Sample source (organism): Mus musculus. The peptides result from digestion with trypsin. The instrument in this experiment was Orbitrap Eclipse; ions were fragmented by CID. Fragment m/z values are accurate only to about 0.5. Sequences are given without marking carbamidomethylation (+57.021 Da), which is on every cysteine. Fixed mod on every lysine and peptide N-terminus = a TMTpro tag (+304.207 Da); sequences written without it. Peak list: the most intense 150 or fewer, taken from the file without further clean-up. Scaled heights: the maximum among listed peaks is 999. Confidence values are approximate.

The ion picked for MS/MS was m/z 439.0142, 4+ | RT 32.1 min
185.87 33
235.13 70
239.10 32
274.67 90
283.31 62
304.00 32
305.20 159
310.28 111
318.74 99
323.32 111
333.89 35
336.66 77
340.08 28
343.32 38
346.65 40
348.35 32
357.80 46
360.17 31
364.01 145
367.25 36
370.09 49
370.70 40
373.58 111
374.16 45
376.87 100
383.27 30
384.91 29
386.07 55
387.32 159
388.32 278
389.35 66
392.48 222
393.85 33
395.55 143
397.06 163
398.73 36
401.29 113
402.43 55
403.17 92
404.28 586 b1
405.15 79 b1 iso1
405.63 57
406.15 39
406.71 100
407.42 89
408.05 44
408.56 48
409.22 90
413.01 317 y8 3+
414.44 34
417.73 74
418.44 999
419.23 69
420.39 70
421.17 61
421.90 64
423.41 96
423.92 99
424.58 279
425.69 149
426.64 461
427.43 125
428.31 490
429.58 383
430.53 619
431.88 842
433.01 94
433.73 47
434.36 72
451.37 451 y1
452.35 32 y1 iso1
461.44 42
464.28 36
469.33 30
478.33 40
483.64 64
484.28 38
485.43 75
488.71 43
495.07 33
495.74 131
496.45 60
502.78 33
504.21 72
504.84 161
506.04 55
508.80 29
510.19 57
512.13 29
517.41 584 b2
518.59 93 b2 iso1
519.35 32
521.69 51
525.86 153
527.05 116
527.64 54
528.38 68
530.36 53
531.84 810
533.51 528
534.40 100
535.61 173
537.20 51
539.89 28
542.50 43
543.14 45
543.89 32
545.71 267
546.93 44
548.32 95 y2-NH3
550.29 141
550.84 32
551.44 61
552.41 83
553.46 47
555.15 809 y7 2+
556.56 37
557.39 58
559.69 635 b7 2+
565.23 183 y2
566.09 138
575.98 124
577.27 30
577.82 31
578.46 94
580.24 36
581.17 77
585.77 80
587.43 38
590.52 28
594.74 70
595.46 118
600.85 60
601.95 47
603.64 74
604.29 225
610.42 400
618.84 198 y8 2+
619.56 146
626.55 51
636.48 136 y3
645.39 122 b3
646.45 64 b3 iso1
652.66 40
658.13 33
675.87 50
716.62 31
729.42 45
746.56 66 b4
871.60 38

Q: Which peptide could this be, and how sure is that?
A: VIQTHPHANK
Probability: 0.99

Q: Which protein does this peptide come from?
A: Actin-histidine N-methyltransferase (Setd3, Q91WC0), residues 223 to 232.